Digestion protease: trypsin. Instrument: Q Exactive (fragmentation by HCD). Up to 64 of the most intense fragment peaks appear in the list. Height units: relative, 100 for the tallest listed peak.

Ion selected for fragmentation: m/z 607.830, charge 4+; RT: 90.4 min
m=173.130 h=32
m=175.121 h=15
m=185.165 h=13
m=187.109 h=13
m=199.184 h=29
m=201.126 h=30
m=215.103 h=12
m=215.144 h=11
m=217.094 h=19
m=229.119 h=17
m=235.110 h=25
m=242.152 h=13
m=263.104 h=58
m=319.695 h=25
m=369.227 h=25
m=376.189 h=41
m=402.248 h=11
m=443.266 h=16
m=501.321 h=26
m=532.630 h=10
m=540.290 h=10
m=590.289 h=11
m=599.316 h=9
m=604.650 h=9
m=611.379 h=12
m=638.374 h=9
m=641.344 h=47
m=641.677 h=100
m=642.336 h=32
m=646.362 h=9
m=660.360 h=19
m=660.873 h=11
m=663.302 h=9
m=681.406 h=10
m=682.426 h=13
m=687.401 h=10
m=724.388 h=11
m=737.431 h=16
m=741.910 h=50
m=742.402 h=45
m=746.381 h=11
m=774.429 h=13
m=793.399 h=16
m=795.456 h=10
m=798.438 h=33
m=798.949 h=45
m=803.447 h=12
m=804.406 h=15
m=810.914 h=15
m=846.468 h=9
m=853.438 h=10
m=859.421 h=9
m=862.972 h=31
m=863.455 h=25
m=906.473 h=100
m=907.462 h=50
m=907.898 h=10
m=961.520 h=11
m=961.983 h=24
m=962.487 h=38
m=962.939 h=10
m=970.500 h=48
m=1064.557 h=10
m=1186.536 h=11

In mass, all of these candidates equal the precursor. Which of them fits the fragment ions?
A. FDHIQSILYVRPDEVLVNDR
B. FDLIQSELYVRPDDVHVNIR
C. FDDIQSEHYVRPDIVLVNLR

FDLIQSELYVRPDDVHVNIR, listed as B.

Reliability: 99%
Ion assignments: y15(2+) at 906.47, b2 at 263.10, y12(2+) at 741.91, y16(2+) at 970.50, b3 at 376.19, y16-NH3(2+) 13C at 962.49, y13(2+) at 798.44, y14(2+) at 862.97, y4 at 501.32, y6(2+) at 369.23, a2 at 235.11, y5(2+) at 319.70, y16-NH3(2+) at 961.98, y11(2+) at 660.36, y6 at 737.43, y1 at 175.12, y3 at 402.25, y16-H2O(2+) at 961.52, y9 at 1064.56, y13(3+) at 532.63, y15(3+) at 604.65, y5 at 638.37, b5-H2O at 599.32